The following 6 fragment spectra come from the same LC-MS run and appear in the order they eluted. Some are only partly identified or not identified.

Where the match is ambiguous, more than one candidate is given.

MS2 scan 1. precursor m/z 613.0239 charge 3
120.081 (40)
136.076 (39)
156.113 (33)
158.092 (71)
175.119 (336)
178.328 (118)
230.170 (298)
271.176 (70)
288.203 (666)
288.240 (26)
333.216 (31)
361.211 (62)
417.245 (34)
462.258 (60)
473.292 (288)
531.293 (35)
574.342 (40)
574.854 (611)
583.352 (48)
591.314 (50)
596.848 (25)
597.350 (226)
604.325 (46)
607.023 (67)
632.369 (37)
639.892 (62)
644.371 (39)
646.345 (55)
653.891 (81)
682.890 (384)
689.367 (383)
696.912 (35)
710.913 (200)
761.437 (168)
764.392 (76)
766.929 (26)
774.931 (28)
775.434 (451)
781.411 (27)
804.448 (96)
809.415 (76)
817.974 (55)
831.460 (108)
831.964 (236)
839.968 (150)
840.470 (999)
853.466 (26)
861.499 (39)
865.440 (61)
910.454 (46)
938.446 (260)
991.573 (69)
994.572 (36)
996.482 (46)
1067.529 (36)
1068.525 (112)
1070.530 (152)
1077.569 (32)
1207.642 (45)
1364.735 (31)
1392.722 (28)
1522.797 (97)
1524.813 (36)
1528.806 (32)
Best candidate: K(+229.16)DTDFK(+229.16)LNELR (55%) or (+229.16)-KDTDFK(+229.16)LNELR (40%)
The fragments leave the site open.
Protein's organism: Bos taurus | Observed mass: 1836.050 Da
What each peak is, taking the likeliest candidate:
120.081 (40) [imm. F]
136.076 (39) [n/a]
156.113 (33) [n/a]
158.092 (71) [y(1)-17]
175.119 (336) [y(1)]
178.328 (118) [n/a]
230.170 (298) [tag ion]
271.176 (70) [y(2)-17]
288.203 (666) [y(2)]
288.240 (26) [n/a]
333.216 (31) [n/a]
361.211 (62) [n/a]
417.245 (34) [y(3)]
462.258 (60) [n/a]
473.292 (288) [b(2)]
531.293 (35) [y(4)]
574.342 (40) [b(3)]
574.854 (611) [y(7)^2]
583.352 (48) [n/a]
591.314 (50) [n/a]
596.848 (25) [n/a]
597.350 (226) [b(6)^2]
604.325 (46) [n/a]
607.023 (67) [prec-18^3]
632.369 (37) [y(8)^2]
639.892 (62) [n/a]
644.371 (39) [y(5)]
646.345 (55) [n/a]
653.891 (81) [b(7)^2]
682.890 (384) [y(9)^2]
689.367 (383) [b(4)]
696.912 (35) [n/a]
710.913 (200) [b(8)^2]
761.437 (168) [n/a]
764.392 (76) [n/a]
766.929 (26) [b(9)-17^2]
774.931 (28) [n/a]
775.434 (451) [b(9)^2]
781.411 (27) [n/a]
804.448 (96) [n/a]
809.415 (76) [n/a]
817.974 (55) [n/a]
831.460 (108) [n/a]
831.964 (236) [n/a]
839.968 (150) [n/a]
840.470 (999) [n/a]
853.466 (26) [n/a]
861.499 (39) [n/a]
865.440 (61) [n/a]
910.454 (46) [n/a]
938.446 (260) [n/a]
991.573 (69) [n/a]
994.572 (36) [n/a]
996.482 (46) [n/a]
1067.529 (36) [n/a]
1068.525 (112) [n/a]
1070.530 (152) [n/a]
1077.569 (32) [n/a]
1207.642 (45) [n/a]
1364.735 (31) [n/a]
1392.722 (28) [n/a]
1522.797 (97) [n/a]
1524.813 (36) [n/a]
1528.806 (32) [n/a]

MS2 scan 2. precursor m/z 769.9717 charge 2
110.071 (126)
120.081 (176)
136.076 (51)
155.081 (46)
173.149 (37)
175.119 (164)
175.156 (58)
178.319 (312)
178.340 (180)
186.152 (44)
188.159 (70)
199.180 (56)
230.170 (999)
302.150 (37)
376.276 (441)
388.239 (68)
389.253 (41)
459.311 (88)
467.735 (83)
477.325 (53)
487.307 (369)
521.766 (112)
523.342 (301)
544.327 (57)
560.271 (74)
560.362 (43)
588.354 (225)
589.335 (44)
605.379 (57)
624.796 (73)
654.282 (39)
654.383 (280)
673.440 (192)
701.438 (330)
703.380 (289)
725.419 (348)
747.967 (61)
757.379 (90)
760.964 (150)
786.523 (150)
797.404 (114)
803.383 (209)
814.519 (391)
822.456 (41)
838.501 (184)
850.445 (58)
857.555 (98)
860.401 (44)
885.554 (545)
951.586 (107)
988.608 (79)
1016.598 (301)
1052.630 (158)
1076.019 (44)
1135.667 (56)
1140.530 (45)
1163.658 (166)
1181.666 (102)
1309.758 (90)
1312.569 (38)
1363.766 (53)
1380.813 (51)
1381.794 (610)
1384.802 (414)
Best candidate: K(+229.16)ETLLAMFK(+229.16) (95%)
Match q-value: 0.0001 | Protein's organism: Homo sapiens | Observed mass: 1537.929 Da
What each peak is:
110.071 (126) [n/a]
120.081 (176) [imm. F]
136.076 (51) [n/a]
155.081 (46) [n/a]
173.149 (37) [n/a]
175.119 (164) [n/a]
175.156 (58) [n/a]
178.319 (312) [n/a]
178.340 (180) [n/a]
186.152 (44) [n/a]
188.159 (70) [n/a]
199.180 (56) [n/a]
230.170 (999) [tag ion]
302.150 (37) [n/a]
376.276 (441) [y(1)]
388.239 (68) [n/a]
389.253 (41) [n/a]
459.311 (88) [a(2)]
467.735 (83) [n/a]
477.325 (53) [n/a]
487.307 (369) [b(2)]
521.766 (112) [n/a]
523.342 (301) [y(2)]
544.327 (57) [n/a]
560.271 (74) [n/a]
560.362 (43) [a(3)]
588.354 (225) [b(3)]
589.335 (44) [n/a]
605.379 (57) [n/a]
624.796 (73) [n/a]
654.282 (39) [n/a]
654.383 (280) [y(3)]
673.440 (192) [a(4)]
701.438 (330) [b(4)]
703.380 (289) [n/a]
725.419 (348) [y(4)]
747.967 (61) [n/a]
757.379 (90) [n/a]
760.964 (150) [prec-18^2]
786.523 (150) [a(5)]
797.404 (114) [n/a]
803.383 (209) [n/a]
814.519 (391) [b(5)]
822.456 (41) [n/a]
838.501 (184) [y(5)]
850.445 (58) [n/a]
857.555 (98) [n/a]
860.401 (44) [n/a]
885.554 (545) [b(6)]
951.586 (107) [y(6)]
988.608 (79) [a(7)]
1016.598 (301) [b(7)]
1052.630 (158) [y(7)]
1076.019 (44) [n/a]
1135.667 (56) [a(8)]
1140.530 (45) [n/a]
1163.658 (166) [b(8)]
1181.666 (102) [y(8)]
1309.758 (90) [n/a]
1312.569 (38) [n/a]
1363.766 (53) [n/a]
1380.813 (51) [n/a]
1381.794 (610) [n/a]
1384.802 (414) [n/a]

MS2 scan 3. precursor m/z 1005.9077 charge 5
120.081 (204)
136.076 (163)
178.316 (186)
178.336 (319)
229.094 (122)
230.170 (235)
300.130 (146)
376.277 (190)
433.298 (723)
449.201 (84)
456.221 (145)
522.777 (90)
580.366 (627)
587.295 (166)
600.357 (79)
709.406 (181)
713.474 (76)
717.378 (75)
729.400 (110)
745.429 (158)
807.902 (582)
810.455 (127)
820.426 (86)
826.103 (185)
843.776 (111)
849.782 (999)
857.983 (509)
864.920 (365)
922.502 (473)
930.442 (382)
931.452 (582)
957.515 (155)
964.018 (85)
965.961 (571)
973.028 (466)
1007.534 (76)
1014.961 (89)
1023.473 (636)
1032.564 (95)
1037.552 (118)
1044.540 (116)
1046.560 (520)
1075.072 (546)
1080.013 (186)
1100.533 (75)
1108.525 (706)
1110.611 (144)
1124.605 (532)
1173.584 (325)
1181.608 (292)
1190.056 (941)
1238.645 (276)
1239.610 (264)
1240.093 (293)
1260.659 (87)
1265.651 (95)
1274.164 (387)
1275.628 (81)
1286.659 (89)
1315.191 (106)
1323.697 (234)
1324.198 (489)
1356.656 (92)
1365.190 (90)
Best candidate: (+229.16)-LQEESDLELAK(+229.16)ETFGVNNAVYGIDAMNPSSRDDFTEFGK(+229.16) isolated at M+1 (99%)
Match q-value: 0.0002 | Protein's organism: Homo sapiens | Observed mass: 5024.502 Da (M+1 peak)
What each peak is:
120.081 (204) [imm. F]
136.076 (163) [imm. Y]
178.316 (186) [n/a]
178.336 (319) [n/a]
229.094 (122) [internal NN]
230.170 (235) [tag ion]
300.130 (146) [internal NNA]
376.277 (190) [y(1)]
433.298 (723) [y(2)]
449.201 (84) [internal YGID]
456.221 (145) [n/a]
522.777 (90) [n/a]
580.366 (627) [y(3)]
587.295 (166) [n/a]
600.357 (79) [b(3)]
709.406 (181) [y(4)]
713.474 (76) [n/a]
717.378 (75) [n/a]
729.400 (110) [b(4)]
745.429 (158) [n/a]
807.902 (582) [y(12)^2]
810.455 (127) [y(5)]
820.426 (86) [n/a]
826.103 (185) [n/a]
843.776 (111) [n/a]
849.782 (999) [n/a]
857.983 (509) [b(11)^2]
864.920 (365) [y(13)^2]
922.502 (473) [b(12)^2]
930.442 (382) [y(14)^2]
931.452 (582) [b(6)]
957.515 (155) [y(6)]
964.018 (85) [b(13)-18^2]
965.961 (571) [y(15)^2]
973.028 (466) [b(13)^2]
1007.534 (76) [n/a]
1014.961 (89) [y(16)-17^2]
1023.473 (636) [y(16)^2]
1032.564 (95) [n/a]
1037.552 (118) [b(14)-18^2]
1044.540 (116) [b(7)]
1046.560 (520) [b(14)^2]
1075.072 (546) [b(15)^2]
1080.013 (186) [y(17)^2]
1100.533 (75) [n/a]
1108.525 (706) [y(18)^2]
1110.611 (144) [n/a]
1124.605 (532) [b(16)^2]
1173.584 (325) [b(8)]
1181.608 (292) [n/a]
1190.056 (941) [y(19)^2]
1238.645 (276) [b(18)^2]
1239.610 (264) [n/a]
1240.093 (293) [n/a]
1260.659 (87) [n/a]
1265.651 (95) [b(19)-17^2]
1274.164 (387) [b(19)^2]
1275.628 (81) [n/a]
1286.659 (89) [b(9)]
1315.191 (106) [b(20)-17^2]
1323.697 (234) [b(20)^2]
1324.198 (489) [b(20)^2 M+1]
1356.656 (92) [b(33)^3]
1365.190 (90) [n/a]

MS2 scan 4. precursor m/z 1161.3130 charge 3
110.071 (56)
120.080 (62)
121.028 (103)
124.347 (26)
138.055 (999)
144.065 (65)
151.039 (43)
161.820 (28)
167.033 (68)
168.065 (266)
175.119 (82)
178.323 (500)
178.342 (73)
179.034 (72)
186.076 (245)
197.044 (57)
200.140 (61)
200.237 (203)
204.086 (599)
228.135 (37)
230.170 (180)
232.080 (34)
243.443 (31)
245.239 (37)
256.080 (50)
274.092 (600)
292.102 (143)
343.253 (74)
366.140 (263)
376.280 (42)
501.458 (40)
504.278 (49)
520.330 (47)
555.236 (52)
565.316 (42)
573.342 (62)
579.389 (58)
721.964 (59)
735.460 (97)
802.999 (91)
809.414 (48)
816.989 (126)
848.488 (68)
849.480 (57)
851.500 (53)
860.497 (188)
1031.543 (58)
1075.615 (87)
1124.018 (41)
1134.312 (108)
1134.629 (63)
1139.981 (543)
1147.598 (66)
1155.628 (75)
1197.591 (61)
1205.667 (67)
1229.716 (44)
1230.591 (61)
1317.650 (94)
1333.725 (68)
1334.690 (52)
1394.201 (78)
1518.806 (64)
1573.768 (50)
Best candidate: (+229.16)-LTELLK(+229.16)QGQYSPM(+15.99)AIEEQVAVIYAGVR isolated at M+1 (75%) or none of these (25%)
Observed mass: 3480.917 Da (M+1 peak)
What each peak is:
110.071 (56) [n/a]
120.080 (62) [n/a]
121.028 (103) [n/a]
124.347 (26) [n/a]
138.055 (999) [n/a]
144.065 (65) [n/a]
151.039 (43) [n/a]
161.820 (28) [n/a]
167.033 (68) [n/a]
168.065 (266) [n/a]
175.119 (82) [y(1)]
178.323 (500) [n/a]
178.342 (73) [n/a]
179.034 (72) [n/a]
186.076 (245) [n/a]
197.044 (57) [n/a]
200.140 (61) [n/a]
200.237 (203) [n/a]
204.086 (599) [n/a]
228.135 (37) [n/a]
230.170 (180) [tag ion]
232.080 (34) [n/a]
243.443 (31) [n/a]
245.239 (37) [n/a]
256.080 (50) [n/a]
274.092 (600) [n/a]
292.102 (143) [n/a]
343.253 (74) [b(1)]
366.140 (263) [n/a]
376.280 (42) [n/a]
501.458 (40) [n/a]
504.278 (49) [n/a]
520.330 (47) [n/a]
555.236 (52) [n/a]
565.316 (42) [y(5)]
573.342 (62) [b(3)]
579.389 (58) [n/a]
721.964 (59) [n/a]
735.460 (97) [b(9)^2]
802.999 (91) [n/a]
809.414 (48) [n/a]
816.989 (126) [b(10)^2]
848.488 (68) [y(8)]
849.480 (57) [n/a]
851.500 (53) [b(11)-18^2]
860.497 (188) [b(11)^2]
1031.543 (58) [n/a]
1075.615 (87) [y(10)]
1124.018 (41) [n/a]
1134.312 (108) [n/a]
1134.629 (63) [n/a]
1139.981 (543) [n/a]
1147.598 (66) [n/a]
1155.628 (75) [n/a]
1197.591 (61) [n/a]
1205.667 (67) [n/a]
1229.716 (44) [n/a]
1230.591 (61) [n/a]
1317.650 (94) [n/a]
1333.725 (68) [y(12)]
1334.690 (52) [n/a]
1394.201 (78) [n/a]
1518.806 (64) [n/a]
1573.768 (50) [n/a]

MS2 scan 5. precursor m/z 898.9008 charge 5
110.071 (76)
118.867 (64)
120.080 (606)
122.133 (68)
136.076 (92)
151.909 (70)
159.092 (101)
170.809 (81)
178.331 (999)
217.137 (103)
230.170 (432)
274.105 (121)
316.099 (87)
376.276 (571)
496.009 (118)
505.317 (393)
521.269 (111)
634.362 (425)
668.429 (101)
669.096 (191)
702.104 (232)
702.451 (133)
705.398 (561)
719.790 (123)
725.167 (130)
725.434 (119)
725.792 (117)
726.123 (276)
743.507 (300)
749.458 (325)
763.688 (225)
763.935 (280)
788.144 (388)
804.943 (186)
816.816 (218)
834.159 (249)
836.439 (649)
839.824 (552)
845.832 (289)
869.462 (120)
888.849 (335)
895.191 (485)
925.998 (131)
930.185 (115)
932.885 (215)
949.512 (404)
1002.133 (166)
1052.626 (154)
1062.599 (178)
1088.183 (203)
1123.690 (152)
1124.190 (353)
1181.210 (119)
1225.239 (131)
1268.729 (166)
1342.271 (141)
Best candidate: (+229.16)-LK(+229.16)PAFIK(+229.16)PYGTVTAAN(+0.98)SSFLTDGASAMLIMAEEK(+229.16) (75%) or (+229.16)-LK(+229.16)PAFIK(+229.16)PYGTVTAANSSFLTDGASAMLIMAEEK(+229.16) isolated at M+1 (5%) or none of these (20%)
Deamidation and a 13C precursor both add about 1 Da.
Observed mass: 4489.468 Da
What each peak is, taking the likeliest candidate:
110.071 (76) [n/a]
118.867 (64) [n/a]
120.080 (606) [imm. F]
122.133 (68) [n/a]
136.076 (92) [imm. Y]
151.909 (70) [n/a]
159.092 (101) [n/a]
170.809 (81) [n/a]
178.331 (999) [n/a]
217.137 (103) [n/a]
230.170 (432) [tag ion]
274.105 (121) [internal AN(+0.98)S]
316.099 (87) [n/a]
376.276 (571) [y(1)]
496.009 (118) [b(7)^3]
505.317 (393) [y(2)]
521.269 (111) [n/a]
634.362 (425) [y(3)]
668.429 (101) [b(12)^3]
669.096 (191) [n/a]
702.104 (232) [b(13)^3]
702.451 (133) [n/a]
705.398 (561) [y(4)]
719.790 (123) [n/a]
725.167 (130) [n/a]
725.434 (119) [n/a]
725.792 (117) [b(14)^3]
726.123 (276) [b(14)^3 M+1]
743.507 (300) [b(7)^2]
749.458 (325) [b(15)^3]
763.688 (225) [n/a]
763.935 (280) [n/a]
788.144 (388) [n/a]
804.943 (186) [n/a]
816.816 (218) [b(17)^3]
834.159 (249) [n/a]
836.439 (649) [y(5)]
839.824 (552) [n/a]
845.832 (289) [b(18)^3]
869.462 (120) [n/a]
888.849 (335) [n/a]
895.191 (485) [n/a]
925.998 (131) [n/a]
930.185 (115) [n/a]
932.885 (215) [n/a]
949.512 (404) [y(6)]
1002.133 (166) [b(12)^2]
1052.626 (154) [n/a]
1062.599 (178) [y(7)]
1088.183 (203) [b(14)^2]
1123.690 (152) [b(15)^2]
1124.190 (353) [b(15)^2 M+1]
1181.210 (119) [b(16)^2]
1225.239 (131) [n/a]
1268.729 (166) [n/a]
1342.271 (141) [n/a]

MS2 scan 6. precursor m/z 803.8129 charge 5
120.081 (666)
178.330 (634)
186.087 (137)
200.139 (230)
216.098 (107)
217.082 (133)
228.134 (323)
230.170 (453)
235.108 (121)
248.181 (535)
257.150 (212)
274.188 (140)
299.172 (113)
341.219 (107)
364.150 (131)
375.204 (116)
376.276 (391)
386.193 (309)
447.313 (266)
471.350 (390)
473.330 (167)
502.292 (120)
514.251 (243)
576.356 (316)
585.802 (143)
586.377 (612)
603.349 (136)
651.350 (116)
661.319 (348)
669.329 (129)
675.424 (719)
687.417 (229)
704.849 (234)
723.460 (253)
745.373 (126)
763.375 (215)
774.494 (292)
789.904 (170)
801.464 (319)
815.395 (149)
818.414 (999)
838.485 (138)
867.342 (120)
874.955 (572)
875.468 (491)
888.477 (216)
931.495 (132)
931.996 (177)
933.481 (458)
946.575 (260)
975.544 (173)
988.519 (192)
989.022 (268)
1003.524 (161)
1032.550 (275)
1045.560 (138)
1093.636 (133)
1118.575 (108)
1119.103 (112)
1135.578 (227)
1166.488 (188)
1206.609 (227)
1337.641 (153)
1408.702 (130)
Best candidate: K(+229.16)LDTNSDGQLDFSEFLNLIGGLAMAC(+57.02)HDSFLK(+229.16) (99%)
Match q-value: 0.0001 | Protein's organism: Homo sapiens | Observed mass: 4014.028 Da
What each peak is:
120.081 (666) [imm. F]
178.330 (634) [n/a]
186.087 (137) [internal GQ]
200.139 (230) [internal LN-28]
216.098 (107) [internal TN]
217.082 (133) [internal DT]
228.134 (323) [internal LN]
230.170 (453) [tag ion]
235.108 (121) [internal FS]
248.181 (535) [n/a]
257.150 (212) [n/a]
274.188 (140) [n/a]
299.172 (113) [internal GQL]
341.219 (107) [internal LNL]
364.150 (131) [internal FSE]
375.204 (116) [internal FLN]
376.276 (391) [y(1)]
386.193 (309) [n/a]
447.313 (266) [n/a]
471.350 (390) [b(2)]
473.330 (167) [n/a]
502.292 (120) [n/a]
514.251 (243) [n/a]
576.356 (316) [n/a]
585.802 (143) [b(9)-18^2]
586.377 (612) [b(3)]
603.349 (136) [n/a]
651.350 (116) [b(10)^2]
661.319 (348) [n/a]
669.329 (129) [y(9)^2]
675.424 (719) [n/a]
687.417 (229) [b(4)]
704.849 (234) [y(10)^2]
723.460 (253) [y(4)]
745.373 (126) [n/a]
763.375 (215) [n/a]
774.494 (292) [n/a]
789.904 (170) [y(12)^2]
801.464 (319) [b(5)]
815.395 (149) [n/a]
818.414 (999) [y(13)^2]
838.485 (138) [y(5)]
867.342 (120) [n/a]
874.955 (572) [y(14)^2]
875.468 (491) [n/a]
888.477 (216) [n/a]
931.495 (132) [y(15)^2]
931.996 (177) [y(15)^2 M+1]
933.481 (458) [n/a]
946.575 (260) [n/a]
975.544 (173) [y(6)]
988.519 (192) [y(16)^2]
989.022 (268) [y(16)^2 M+1]
1003.524 (161) [b(7)]
1032.550 (275) [n/a]
1045.560 (138) [n/a]
1093.636 (133) [n/a]
1118.575 (108) [n/a]
1119.103 (112) [n/a]
1135.578 (227) [y(7)]
1166.488 (188) [n/a]
1206.609 (227) [y(8)]
1337.641 (153) [y(9)]
1408.702 (130) [y(10)]

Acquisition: Sample species: Homo sapiens. The study tests whether reduced nicotinamide mononucleotide (NMNH) raises NAD+ and NADH more strongly than NMN and how it affects glycolysis, the TCA cycle and cell growth. Proteomics of human cultured cells treated with NMNH or control used TMT sixplex labelling, so each run holds a mix of conditions, apparently split into HPLC fractions. Experimental condition: material: cultured cells. Digestion of the proteins employed trypsin. Mass spectrometer: Orbitrap Fusion Lumos. Fragmentation method: HCD.